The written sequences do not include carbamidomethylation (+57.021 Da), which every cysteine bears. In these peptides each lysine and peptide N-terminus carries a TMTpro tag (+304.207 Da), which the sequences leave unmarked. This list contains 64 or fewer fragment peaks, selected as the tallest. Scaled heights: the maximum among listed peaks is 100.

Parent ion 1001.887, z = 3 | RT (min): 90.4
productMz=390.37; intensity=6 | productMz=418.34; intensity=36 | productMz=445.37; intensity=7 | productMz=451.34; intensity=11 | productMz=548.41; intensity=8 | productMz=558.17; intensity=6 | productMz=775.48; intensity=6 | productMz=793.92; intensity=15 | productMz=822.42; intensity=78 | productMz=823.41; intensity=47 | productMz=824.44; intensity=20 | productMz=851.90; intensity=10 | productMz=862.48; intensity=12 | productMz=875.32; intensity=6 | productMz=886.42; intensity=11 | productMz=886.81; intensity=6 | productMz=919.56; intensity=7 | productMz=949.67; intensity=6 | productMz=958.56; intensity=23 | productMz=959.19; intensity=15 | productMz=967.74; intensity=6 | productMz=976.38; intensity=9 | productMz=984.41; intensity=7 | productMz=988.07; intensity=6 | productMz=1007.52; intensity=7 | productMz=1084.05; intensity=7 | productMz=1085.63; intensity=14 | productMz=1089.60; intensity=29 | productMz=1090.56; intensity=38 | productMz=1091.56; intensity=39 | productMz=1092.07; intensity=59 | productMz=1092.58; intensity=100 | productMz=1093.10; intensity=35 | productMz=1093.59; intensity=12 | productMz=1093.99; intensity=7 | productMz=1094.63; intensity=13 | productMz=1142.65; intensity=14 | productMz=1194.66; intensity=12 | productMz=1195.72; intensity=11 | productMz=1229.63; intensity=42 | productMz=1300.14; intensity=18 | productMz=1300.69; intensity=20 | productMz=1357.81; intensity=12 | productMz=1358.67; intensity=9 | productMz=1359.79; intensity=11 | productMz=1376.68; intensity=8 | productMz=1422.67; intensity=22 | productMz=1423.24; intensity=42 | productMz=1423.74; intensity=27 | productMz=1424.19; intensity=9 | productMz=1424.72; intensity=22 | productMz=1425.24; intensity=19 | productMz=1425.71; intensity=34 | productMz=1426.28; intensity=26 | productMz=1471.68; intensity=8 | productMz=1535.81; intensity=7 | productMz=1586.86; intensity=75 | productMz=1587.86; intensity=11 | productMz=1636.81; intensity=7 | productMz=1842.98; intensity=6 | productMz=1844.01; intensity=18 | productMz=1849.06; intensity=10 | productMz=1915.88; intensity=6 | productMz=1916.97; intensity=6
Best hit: TGPFDPGLPAYLIYTSGSTGRPK (very strong, 99%)
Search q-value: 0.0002
Source protein: Siderophore biosynthesis non-ribosomal peptide synthetase modules, Bacillibactin synthetase component F (KY5_0303c, A0A291Q0R2)
Precursor neutral mass: 3002.639 Da
Stretches of unproven order: G2-D5, P9-I13, T15-G17, T19-R21
Peak identities: y1 at 451.34; y2 at 548.41; y5 at 862.48; y6 at 949.67; y9 at 1194.66; y10 at 1357.81; y18++ at 1092.07; y22++ at 1300.14; b5 at 822.42; b6 at 919.56; b7 at 976.38; b8 at 1089.60; b2-H2O at 445.37; b5 iso1 at 823.41; y9 iso1 at 1195.72; y10 iso1 at 1358.67

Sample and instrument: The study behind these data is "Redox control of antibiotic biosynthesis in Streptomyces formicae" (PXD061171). Sample source (organism): Streptomyces formicae. The sample: material: whole-cell biomass; medium: SFM agar; time: 5 days growth. Protein cleavage by trypsin. MS2 spectra: CID, acquired on Orbitrap Eclipse. Fragment tolerance: 0.5 m/z.